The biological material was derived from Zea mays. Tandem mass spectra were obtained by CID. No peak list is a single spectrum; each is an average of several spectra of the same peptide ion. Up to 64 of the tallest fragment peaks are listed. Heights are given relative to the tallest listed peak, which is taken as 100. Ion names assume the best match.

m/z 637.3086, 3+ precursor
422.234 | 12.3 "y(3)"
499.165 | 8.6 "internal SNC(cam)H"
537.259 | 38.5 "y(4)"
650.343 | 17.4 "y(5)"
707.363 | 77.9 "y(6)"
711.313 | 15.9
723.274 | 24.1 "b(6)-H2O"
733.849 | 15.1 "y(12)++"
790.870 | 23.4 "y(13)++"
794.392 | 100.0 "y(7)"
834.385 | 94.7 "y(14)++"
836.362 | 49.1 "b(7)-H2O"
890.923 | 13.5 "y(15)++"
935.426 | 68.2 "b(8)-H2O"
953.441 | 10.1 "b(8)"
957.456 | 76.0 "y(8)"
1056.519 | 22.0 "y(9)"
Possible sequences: {"ELSNC(cam)HIVYSGIDFQK": "99%"}
Theoretical neutral mass: 1908.9040 Da
Share of listed intensity explained: 98%